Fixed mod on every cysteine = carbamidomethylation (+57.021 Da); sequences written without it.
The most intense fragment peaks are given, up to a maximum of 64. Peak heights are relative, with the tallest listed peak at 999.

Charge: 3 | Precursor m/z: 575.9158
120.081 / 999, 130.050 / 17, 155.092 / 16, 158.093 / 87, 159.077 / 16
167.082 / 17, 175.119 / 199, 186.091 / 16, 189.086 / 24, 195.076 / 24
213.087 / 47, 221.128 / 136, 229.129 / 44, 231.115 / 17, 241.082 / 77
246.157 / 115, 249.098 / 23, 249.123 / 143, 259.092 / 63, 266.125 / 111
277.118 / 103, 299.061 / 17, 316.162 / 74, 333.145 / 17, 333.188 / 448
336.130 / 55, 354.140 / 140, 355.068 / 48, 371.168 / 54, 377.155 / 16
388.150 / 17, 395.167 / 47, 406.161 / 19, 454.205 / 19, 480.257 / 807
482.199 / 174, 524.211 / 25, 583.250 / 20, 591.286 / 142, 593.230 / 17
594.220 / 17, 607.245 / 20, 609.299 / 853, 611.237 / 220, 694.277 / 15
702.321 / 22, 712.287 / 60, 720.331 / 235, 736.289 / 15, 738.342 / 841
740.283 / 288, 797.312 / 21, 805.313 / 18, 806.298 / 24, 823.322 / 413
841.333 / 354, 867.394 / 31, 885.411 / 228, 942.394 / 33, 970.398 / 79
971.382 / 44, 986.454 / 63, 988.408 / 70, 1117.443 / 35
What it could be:
1. SEHQEETFEEFSAR: 0.99
Modifications: none | Formula: C73H104N20O29 | Theoretical neutral mass: 1724.7278 Da | Error: -1.3 ppm | Matched intensity: 94% | Backbone bonds with an ion: 11 of 13 | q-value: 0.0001 | Protein: Cytochrome c oxidase subunit 6, mitochondrial (BJF96_g1399, A0A2J8DD47) | Residues: 52-65 | Organism: Verticillium dahliae | Measured neutral mass: 1724.726 Da
Ions assigned: {"imm(F)": 120.081, "y1-NH3": 158.093, "int. SA": 159.077, "y1": 175.119, "a2": 189.086, "int. TF-CO": 221.128, "y2-NH3": 229.129, "int. TF-H2O": 231.115, "int. EE-H2O": 241.082, "y2": 246.157, "int. TF": 249.123, "int. EE": 259.092, "int. HQ": 266.125, "int. FE": 277.118, "y3-NH3": 316.162, "y3": 333.188, "b3-H2O": 336.130, "b3": 354.140, "int. EHQ-H2O": 377.155, "int. FEE-H2O": 388.150, "int. EHQ": 395.167, "int. FEE": 406.161, "a4": 454.205, "y4": 480.257, "b4": 482.199, "int. EHQE": 524.211, "a5": 583.250, "y5-H2O": 591.286, "b5-H2O": 593.230, "b5-NH3": 594.220, "y5": 609.299, "b5": 611.237, "a6": 712.287, "y6-H2O": 720.331, "y6": 738.342, "b6": 740.283, "b7-H2O": 823.322, "b7": 841.333, "y7-H2O": 867.394, "y7": 885.411, "b8-H2O": 970.398, "b8-NH3": 971.382, "y8": 986.454, "b8": 988.408, "b9": 1117.443}

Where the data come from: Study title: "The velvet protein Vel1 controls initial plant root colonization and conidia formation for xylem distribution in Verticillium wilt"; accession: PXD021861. Sample source (organism): Verticillium dahliae JR2. Protein digestion was performed with trypsin. Instrument = Q Exactive HF. Processing: isotope clusters collapsed and converted to charge 1; other peaks left as measured.